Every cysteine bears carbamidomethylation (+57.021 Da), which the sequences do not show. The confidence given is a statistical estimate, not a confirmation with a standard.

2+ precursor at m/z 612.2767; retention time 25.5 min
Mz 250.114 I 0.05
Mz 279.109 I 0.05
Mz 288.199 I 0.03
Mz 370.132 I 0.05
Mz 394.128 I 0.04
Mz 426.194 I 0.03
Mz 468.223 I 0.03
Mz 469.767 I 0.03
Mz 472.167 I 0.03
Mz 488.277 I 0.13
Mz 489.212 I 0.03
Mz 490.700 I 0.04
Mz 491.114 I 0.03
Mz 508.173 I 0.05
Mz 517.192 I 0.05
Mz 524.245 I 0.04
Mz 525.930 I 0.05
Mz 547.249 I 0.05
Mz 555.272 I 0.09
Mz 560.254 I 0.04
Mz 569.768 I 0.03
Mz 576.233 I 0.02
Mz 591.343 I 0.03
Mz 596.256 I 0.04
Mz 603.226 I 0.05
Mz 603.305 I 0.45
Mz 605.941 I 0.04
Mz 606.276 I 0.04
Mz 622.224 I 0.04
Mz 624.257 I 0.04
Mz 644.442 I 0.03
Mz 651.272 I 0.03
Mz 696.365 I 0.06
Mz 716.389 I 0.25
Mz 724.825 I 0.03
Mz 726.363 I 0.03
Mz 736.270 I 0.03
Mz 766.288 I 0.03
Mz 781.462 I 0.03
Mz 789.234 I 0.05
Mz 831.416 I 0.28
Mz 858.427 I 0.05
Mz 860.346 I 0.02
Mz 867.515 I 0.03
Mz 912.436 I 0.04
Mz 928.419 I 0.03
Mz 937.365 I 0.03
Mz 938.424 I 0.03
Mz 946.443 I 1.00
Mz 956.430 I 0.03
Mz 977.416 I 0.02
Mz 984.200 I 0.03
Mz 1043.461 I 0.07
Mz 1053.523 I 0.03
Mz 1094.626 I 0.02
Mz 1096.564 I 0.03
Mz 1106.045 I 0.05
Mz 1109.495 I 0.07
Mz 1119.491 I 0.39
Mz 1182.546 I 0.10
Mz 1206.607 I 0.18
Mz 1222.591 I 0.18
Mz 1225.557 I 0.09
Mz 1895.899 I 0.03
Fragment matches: 250.114 a2; 288.199 y2; 488.277 y4; 508.173 b4; 603.226 b5-18; 603.305 y5; 716.389 y6; 736.270 b6; 831.416 y7; 928.419 y8-18; 946.443 y8; 1109.495 y9
Assignment: NYDDLDAELR - 0.99
Modifications: none
Formula: C51H78N14O21
Monoisotopic mass: 1222.5466 Da
Backbone bonds with an ion: 7 of 9
Protein match: DUF8035 domain-containing protein (PDIGIT_LOCUS14314, A0A9W4UQI3)
Residues: 28-37
Neutral mass: 1222.539 Da
Order not shown by the fragments: A7-E8, L9-R10

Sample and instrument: The sample was taken from Periconia digitata. The sample: strain: Y3 (CNCM I-4278); material: mycelium. Digested with trypsin. MS/MS acquired on timsTOF Pro.